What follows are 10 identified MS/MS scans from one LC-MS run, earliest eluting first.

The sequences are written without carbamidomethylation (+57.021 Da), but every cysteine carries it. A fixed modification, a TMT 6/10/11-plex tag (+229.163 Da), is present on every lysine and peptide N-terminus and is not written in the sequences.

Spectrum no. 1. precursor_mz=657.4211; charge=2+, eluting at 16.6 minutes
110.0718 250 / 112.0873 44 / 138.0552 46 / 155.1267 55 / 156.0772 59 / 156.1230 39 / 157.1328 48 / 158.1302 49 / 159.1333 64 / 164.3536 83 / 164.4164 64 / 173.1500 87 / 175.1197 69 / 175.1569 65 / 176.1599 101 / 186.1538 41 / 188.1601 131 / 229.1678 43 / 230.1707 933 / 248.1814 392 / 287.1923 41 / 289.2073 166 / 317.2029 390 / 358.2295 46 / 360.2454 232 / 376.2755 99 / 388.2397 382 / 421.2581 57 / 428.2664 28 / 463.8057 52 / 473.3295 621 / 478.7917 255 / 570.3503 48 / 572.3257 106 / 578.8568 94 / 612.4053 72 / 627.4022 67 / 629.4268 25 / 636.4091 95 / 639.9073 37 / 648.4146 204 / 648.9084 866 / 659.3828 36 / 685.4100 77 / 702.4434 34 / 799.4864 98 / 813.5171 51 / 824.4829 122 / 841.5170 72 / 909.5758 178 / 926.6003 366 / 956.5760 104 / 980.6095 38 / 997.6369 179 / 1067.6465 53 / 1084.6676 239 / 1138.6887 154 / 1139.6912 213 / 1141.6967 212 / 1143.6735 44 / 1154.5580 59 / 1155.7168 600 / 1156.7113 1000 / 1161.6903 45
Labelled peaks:
R-NH3 immonium 112.0873
whole tag 230.1707
a1 289.2073
b1 317.2029
a2 360.2454
y1 376.2755
b2 388.2397
b6++ 421.2581
y6++ 463.8057
y2 473.3295
b4 572.3257
y3-NH3 612.4053
y3 629.4268
precursor-H2O++ 648.4146
precursor-NH3++ 648.9084
b5 685.4100
a6 813.5171
b6-NH3 824.4829
b6 841.5170
y6-NH3 909.5758
y6 926.6003
y7-NH3 980.6095
y7 997.6369
ID: SAPSLRPK (confidence 0.99)
Precursor error: +3.3 ppm | Matched intensity: 50% | Backbone bonds with an ion: 6 of 7 | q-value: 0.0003 | Taxon: Homo sapiens | Measured neutral mass: 1312.828 Da

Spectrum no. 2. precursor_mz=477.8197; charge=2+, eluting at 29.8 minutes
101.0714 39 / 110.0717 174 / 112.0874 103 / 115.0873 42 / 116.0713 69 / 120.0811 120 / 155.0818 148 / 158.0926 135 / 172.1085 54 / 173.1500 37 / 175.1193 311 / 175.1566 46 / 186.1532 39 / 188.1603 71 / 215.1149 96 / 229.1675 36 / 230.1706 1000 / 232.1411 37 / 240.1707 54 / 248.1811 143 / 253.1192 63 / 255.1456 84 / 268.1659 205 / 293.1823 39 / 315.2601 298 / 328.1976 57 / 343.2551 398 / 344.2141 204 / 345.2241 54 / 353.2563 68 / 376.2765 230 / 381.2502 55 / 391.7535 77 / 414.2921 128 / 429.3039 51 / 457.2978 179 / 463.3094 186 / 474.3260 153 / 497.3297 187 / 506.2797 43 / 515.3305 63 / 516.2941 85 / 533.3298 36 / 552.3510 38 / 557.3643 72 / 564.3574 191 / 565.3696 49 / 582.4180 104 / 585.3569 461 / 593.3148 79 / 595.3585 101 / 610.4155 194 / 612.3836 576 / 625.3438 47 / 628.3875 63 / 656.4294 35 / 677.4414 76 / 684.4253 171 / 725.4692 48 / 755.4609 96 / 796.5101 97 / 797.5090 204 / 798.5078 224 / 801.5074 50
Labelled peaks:
R-NH3 immonium 112.0874
y1-NH3 158.0926
y1 175.1193
y2-NH3 215.1149
whole tag 230.1706
y2 232.1411
PGI internal 268.1659
a1 315.2601
y3-NH3 328.1976
b1 343.2551
y3 345.2241
PGII internal 381.2502
b3 497.3297
y5 515.3305
a4 582.4180
y6-NH3 595.3585
b4 610.4155
y6 612.3836
ID: LPGIIGR (confidence 0.95)
Precursor error: +2.5 ppm | Matched intensity: 46% | Backbone bonds with an ion: 6 of 6 | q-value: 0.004 | Measured neutral mass: 953.625 Da
Likely co-fragmented peptide: NLQVALTSK (3+, m/z 477.97): y1 376.2765, b2 457.2978, y2 463.3094, y3 564.3574, b3 585.3569, y4 677.4414, b4 684.4253, b5 755.4609

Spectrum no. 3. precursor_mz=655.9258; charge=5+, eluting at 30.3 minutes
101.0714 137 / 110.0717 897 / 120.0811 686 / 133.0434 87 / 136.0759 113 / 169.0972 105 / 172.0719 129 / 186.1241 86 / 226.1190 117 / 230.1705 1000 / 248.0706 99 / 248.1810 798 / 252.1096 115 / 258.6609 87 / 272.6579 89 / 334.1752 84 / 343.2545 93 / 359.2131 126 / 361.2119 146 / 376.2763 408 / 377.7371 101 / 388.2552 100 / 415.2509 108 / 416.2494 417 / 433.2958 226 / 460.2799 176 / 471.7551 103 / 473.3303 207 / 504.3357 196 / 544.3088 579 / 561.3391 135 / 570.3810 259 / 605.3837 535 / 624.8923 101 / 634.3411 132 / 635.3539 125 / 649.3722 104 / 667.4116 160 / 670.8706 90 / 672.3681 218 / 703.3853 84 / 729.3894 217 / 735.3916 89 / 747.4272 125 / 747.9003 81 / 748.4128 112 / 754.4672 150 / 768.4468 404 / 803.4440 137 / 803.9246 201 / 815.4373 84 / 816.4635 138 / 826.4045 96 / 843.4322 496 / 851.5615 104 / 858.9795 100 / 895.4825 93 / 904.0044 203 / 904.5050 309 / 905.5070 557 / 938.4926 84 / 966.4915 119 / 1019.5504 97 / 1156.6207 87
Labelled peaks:
Q immonium 101.0714
H immonium 110.0717
F immonium 120.0811
C(cam) immonium 133.0434
Y immonium 136.0759
GN internal 172.0719
whole tag 230.1705
SC internal 248.0706
HN internal 252.1096
VFS internal 334.1752
y1 376.2763
a1 388.2552
b1 416.2494
y2 504.3357
b2 544.3088
y3 605.3837
y8++ 635.3539
y9++ 670.8706
b3 672.3681
b4 729.3894
y10++ 735.3916
y4 768.4468
y11++ 803.9246
a5 815.4373
b5-NH3 826.4045
b5 843.4322
y5 905.5070
y6 1019.5504
ID: WQQGNVFSCSVM[Oxidation]HEALHNHYTQK (confidence 0.99)
Precursor error: +3.7 ppm | Matched intensity: 61% | Backbone bonds with an ion: 15 of 22 | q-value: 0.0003 | Measured neutral mass: 3274.593 Da

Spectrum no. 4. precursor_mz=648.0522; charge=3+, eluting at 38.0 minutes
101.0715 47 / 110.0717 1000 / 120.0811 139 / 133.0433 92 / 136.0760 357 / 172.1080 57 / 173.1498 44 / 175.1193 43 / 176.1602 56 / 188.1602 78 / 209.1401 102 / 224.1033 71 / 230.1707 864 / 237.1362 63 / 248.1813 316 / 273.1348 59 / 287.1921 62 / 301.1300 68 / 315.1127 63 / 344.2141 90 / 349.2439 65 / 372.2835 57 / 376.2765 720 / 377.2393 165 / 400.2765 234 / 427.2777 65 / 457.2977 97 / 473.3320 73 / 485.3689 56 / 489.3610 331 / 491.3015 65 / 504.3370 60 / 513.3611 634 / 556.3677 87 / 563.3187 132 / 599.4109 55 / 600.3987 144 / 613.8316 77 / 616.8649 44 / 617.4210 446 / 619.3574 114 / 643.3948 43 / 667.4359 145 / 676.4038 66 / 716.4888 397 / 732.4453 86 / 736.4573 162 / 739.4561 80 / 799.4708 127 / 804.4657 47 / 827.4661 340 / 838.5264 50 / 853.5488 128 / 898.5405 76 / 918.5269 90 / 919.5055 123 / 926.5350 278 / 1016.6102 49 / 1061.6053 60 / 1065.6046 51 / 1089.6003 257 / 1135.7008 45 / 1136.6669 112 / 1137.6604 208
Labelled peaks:
Q immonium 101.0715
H immonium 110.0717
C(cam) immonium 133.0433
Y immonium 136.0760
HV-CO internal 209.1401
whole tag 230.1707
HV internal 237.1362
YH-CO internal 273.1348
b1 287.1921
YH internal 301.1300
PGC internal 315.1127
a2 372.2835
y1 376.2765
b2 400.2765
y5++ 427.2777
a3 485.3689
y2 489.3610
b3 513.3611
y3-H2O 599.4109
y3-NH3 600.3987
b9++ 613.8316
y3 617.4210
b5 667.4359
y4 716.4888
a6 799.4708
b6 827.4661
y5 853.5488
a7 898.5405
b7 926.5350
y6 1016.6102
a8 1061.6053
b8 1089.6003
ID: GLLPGCVYHVQLK (confidence 0.99)
Precursor error: +3.7 ppm | Matched intensity: 72% | Backbone bonds with an ion: 11 of 12 | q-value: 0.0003 | Measured neutral mass: 1941.135 Da

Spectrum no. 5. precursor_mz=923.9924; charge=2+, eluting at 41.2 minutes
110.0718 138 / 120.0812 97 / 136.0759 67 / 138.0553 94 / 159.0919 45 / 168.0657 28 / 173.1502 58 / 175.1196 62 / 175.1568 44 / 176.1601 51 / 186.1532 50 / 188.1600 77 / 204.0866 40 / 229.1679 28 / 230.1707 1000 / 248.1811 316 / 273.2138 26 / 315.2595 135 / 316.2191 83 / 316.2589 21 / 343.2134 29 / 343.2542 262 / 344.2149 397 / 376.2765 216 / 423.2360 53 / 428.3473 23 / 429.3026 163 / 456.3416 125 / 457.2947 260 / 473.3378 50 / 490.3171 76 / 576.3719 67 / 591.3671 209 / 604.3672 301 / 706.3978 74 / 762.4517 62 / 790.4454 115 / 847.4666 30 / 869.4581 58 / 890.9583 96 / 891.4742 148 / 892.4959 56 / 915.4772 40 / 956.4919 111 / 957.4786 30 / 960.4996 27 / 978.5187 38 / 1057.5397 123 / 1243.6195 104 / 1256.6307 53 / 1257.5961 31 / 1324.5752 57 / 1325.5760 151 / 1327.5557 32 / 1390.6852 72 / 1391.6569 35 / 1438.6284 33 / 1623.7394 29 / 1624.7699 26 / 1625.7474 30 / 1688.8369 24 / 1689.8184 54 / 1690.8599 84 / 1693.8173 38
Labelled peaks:
F immonium 120.0812
Y immonium 136.0759
W immonium 159.0919
whole tag 230.1707
a1 316.2191
b1 344.2149
y1 376.2765
a2 429.3026
b2 457.2947
y2 490.3171
a3 576.3719
y3 591.3671
b3 604.3672
y4 706.3978
a4 762.4517
b4 790.4454
y5 869.4581
precursor-NH3++ 915.4772
y6 956.4919
b6 978.5187
y7 1057.5397
y8 1243.6195
y9 1390.6852
ID: NLFWTSYDTNK (confidence 0.99)
Precursor error: +1.9 ppm | Matched intensity: 58% | Backbone bonds with an ion: 10 of 10 | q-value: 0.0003 | Taxon: Homo sapiens | Measured neutral mass: 1845.970 Da

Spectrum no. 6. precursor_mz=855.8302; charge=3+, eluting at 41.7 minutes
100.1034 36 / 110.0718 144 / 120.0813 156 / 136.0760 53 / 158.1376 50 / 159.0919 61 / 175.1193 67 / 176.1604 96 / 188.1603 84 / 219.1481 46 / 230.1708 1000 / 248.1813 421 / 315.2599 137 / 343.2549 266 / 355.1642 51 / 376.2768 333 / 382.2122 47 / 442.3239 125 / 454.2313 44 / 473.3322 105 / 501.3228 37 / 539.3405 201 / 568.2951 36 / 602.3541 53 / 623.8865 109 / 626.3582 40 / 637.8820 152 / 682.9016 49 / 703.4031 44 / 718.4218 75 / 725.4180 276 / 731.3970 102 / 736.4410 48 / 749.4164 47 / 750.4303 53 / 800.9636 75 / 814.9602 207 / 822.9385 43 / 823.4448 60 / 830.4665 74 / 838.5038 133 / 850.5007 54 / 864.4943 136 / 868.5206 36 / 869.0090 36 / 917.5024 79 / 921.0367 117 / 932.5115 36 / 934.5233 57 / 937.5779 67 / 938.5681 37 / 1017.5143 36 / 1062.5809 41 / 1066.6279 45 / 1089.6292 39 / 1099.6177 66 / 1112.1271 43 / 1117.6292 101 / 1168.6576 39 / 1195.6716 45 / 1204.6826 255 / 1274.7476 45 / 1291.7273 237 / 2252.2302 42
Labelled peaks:
Y immonium 136.0760
W immonium 159.0919
whole tag 230.1708
a1 315.2599
b1 343.2549
PGAE internal 355.1642
y1 376.2768
b2 442.3239
PGAEV internal 454.2313
y2 539.3405
b3 602.3541
b7++ 637.8820
a4 703.4031
y3 725.4180
b4 731.3970
b11++ 814.9602
b5 830.4665
y4 838.5038
b12++ 864.4943
y11++ 868.5206
b6 917.5024
b13++ 921.0367
y5 937.5779
y14++ 1062.5809
y15++ 1112.1271
b7 1274.7476
y9 1291.7273
ID: LVCEVSKPGAEVIWYK (confidence 0.99)
Precursor error: +1.7 ppm | Matched intensity: 59% | Backbone bonds with an ion: 12 of 15 | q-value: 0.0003 | Taxon: Homo sapiens | Measured neutral mass: 2564.469 Da

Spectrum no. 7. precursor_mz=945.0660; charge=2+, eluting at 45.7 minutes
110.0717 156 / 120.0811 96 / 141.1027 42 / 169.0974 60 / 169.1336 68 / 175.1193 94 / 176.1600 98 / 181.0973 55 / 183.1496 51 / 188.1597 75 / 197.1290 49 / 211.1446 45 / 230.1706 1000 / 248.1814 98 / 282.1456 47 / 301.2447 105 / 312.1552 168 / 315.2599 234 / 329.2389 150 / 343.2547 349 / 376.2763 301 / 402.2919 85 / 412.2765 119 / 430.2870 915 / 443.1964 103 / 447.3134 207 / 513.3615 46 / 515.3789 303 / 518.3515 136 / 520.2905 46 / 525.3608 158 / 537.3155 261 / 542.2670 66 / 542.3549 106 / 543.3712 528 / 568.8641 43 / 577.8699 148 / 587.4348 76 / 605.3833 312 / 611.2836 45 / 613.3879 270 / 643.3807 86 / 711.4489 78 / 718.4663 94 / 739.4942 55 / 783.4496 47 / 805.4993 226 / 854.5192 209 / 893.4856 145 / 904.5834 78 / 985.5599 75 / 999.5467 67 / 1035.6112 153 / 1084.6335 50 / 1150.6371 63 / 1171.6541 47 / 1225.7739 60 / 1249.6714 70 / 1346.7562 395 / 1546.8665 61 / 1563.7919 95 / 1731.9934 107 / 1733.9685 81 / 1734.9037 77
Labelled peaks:
PV-CO internal 169.1336
IP-CO internal 183.1496
PV internal 197.1290
IP internal 211.1446
whole tag 230.1706
PVD internal 312.1552
a1 315.2599
b1 343.2547
y1 376.2763
a2 402.2919
b2-H2O 412.2765
b2 430.2870
PVDM internal 443.1964
y2 447.3134
a3 515.3789
y3 518.3515
b3-H2O 525.3608
PVDMV internal 542.2670
b3 543.3712
y4 605.3833
y5 718.4663
b5 739.4942
y6 805.4993
b6 854.5192
b7 985.5599
y8 1035.6112
b8 1084.6335
y9 1150.6371
b9 1171.6541
y11 1346.7562
y13 1546.8665
ID: ISIPVDMVSISAAK (confidence 0.99)
Precursor error: +3.5 ppm | Matched intensity: 68% | Backbone bonds with an ion: 12 of 13 | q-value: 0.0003 | Taxon: Homo sapiens | Measured neutral mass: 1888.117 Da

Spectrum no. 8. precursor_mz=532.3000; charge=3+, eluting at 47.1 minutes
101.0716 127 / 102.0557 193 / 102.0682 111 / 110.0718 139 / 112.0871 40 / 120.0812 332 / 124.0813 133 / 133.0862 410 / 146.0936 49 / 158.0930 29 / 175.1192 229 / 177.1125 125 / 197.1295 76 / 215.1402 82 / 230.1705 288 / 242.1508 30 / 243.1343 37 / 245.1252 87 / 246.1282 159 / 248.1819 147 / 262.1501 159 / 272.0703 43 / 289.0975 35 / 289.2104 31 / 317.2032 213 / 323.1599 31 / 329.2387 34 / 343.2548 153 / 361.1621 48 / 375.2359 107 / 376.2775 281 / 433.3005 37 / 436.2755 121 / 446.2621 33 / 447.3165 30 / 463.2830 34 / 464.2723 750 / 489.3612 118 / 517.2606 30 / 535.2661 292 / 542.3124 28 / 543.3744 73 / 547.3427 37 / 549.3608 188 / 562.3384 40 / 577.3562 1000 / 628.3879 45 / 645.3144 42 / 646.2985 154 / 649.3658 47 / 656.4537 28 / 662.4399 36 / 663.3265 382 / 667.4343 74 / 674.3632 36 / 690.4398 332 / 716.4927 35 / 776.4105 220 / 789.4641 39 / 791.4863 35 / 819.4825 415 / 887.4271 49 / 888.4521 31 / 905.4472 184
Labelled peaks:
Q immonium 101.0716
E immonium 102.0557
R-NH3 immonium 112.0871
F immonium 120.0812
y1-NH3 158.0930
y1 175.1192
IE-CO internal 215.1402
whole tag 230.1705
IQ internal 242.1508
IE internal 243.1343
y2-NH3 245.1252
y2 262.1501
QC internal 289.0975
a1 289.2104
b1 317.2032
y5-H2O++ 323.1599
y3 375.2359
a2 436.2755
b2-H2O 446.2621
b2 464.2723
y4-H2O 517.2606
y4 535.2661
a3 549.3608
b3 577.3562
y5-H2O 645.3144
y5-NH3 646.2985
y5 663.3265
b4 690.4398
y6 776.4105
a5 791.4863
b5 819.4825
y7 905.4472
ID: SFLIEIQCISR (confidence 0.99)
Precursor error: +1.9 ppm | Matched intensity: 70% | Backbone bonds with an ion: 10 of 10 | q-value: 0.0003 | Taxon: Homo sapiens | Measured neutral mass: 1593.878 Da

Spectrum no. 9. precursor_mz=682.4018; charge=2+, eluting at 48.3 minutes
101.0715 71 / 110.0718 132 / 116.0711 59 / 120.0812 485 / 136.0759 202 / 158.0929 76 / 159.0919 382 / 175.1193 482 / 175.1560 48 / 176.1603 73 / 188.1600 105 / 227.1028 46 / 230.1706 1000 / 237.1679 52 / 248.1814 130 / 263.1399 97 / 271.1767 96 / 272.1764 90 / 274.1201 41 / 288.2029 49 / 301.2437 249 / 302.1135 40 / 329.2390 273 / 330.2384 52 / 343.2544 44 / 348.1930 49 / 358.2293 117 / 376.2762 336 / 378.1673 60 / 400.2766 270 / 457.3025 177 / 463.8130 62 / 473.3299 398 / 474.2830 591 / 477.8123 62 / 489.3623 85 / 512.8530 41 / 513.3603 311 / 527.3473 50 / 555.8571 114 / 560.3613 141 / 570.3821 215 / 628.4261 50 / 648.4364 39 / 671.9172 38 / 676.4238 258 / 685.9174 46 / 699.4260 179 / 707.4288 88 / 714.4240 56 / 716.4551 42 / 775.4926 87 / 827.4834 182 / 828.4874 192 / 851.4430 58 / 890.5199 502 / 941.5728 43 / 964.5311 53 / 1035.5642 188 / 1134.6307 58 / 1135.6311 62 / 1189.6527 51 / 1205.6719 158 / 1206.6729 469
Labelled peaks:
Y immonium 136.0759
y1-NH3 158.0929
W immonium 159.0919
y1 175.1193
whole tag 230.1706
y2-NH3 271.1767
y2 288.2029
a1 301.2437
b1 329.2390
ALY internal 348.1930
YVD internal 378.1673
b2 400.2766
y3 474.2830
b3 513.3603
b4 676.4238
b5 775.4926
y6 851.4430
b6 890.5199
y7 964.5311
y8 1035.5642
ID: VALYVDWIR (confidence 0.99)
Precursor error: +2.0 ppm | Matched intensity: 51% | Backbone bonds with an ion: 8 of 8 | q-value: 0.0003 | Taxon: Homo sapiens | Measured neutral mass: 1362.789 Da

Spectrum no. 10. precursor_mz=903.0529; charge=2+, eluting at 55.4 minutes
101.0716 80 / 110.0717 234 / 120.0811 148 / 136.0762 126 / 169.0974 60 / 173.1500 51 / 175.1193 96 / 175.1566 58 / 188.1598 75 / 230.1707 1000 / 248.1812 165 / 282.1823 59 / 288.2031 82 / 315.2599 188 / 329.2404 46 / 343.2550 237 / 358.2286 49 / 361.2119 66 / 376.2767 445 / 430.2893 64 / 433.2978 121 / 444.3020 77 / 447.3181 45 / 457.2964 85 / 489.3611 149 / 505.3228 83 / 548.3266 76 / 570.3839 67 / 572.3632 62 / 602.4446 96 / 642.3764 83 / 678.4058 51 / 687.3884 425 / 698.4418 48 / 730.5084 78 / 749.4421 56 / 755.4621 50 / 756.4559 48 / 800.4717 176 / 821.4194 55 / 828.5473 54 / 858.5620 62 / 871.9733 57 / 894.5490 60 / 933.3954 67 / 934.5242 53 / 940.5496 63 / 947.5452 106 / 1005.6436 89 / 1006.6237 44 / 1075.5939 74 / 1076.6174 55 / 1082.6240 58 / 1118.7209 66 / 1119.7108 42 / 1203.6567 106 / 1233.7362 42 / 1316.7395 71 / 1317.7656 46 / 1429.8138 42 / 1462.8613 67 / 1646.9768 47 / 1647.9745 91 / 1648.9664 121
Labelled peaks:
Q immonium 101.0716
F immonium 120.0811
whole tag 230.1707
a1 315.2599
b1 343.2550
y1 376.2767
b2 444.3020
y2 489.3611
b3 572.3632
y3 602.4446
b4 687.3884
y4 730.5084
b5 800.4717
y5 858.5620
precursor-NH3++ 894.5490
b6 947.5452
y6 1005.6436
b7 1075.5939
y7 1118.7209
b8 1203.6567
y8 1233.7362
b9 1316.7395
b10 1429.8138
y10 1462.8613
ID: ITQDIFQQLLK (confidence 0.99)
Precursor error: +2.7 ppm | Matched intensity: 58% | Backbone bonds with an ion: 10 of 10 | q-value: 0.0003 | Taxon: Homo sapiens | Measured neutral mass: 1804.091 Da

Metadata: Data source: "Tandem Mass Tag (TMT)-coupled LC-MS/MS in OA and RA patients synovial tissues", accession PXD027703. Taxon: Homo sapiens. Sample conditions: run type: fraction series; material: synovial tissue; mixed groups: rheumatoid arthritis pools and osteoarthritis pools; extract: high pH reversed-phase peptide fraction. Peptides were generated by digestion with trypsin. The instrument in this experiment was Q Exactive; ions were fragmented by HCD.